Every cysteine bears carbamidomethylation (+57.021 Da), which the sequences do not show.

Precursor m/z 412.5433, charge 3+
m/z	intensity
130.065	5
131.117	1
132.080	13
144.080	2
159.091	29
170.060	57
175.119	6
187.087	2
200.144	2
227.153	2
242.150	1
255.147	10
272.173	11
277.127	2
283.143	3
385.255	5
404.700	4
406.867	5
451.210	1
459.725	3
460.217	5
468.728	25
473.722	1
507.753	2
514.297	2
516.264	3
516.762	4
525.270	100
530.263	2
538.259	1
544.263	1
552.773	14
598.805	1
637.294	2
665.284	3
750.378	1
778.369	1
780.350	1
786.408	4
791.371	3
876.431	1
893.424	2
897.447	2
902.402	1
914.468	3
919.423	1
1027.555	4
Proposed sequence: WLQGSQELPR with a sodium ion in place of a proton (+21.982 Da); the site is not settled
How sure: high, 90%
Other candidates: -
Measured neutral mass: 1234.608 Da
Peak annotations: 159.091 Imm-W; 175.119 y1; 242.150 internal-LQ; 255.147 y2-NH3; 272.173 y2; 385.255 y3; 404.700 y7(2+); 406.867 precursor-NH3(3+); 459.725 y8-H2O(2+); 460.217 y8-NH3(2+); 468.728 y8(2+); 516.264 y9-H2O(2+); 516.762 y9-NH3(2+); 525.270 y9(2+); 791.371 y7-NH3; 919.423 y8-NH3

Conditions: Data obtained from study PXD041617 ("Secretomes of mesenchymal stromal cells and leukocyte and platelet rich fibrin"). This one is from Homo sapiens. Sample details: material: L-PRF conditioned medium; extract: conditioned medium, 3 kDa ultrafiltration. Cleavage enzyme: trypsin. These are HCD spectra acquired on LTQ Orbitrap Elite.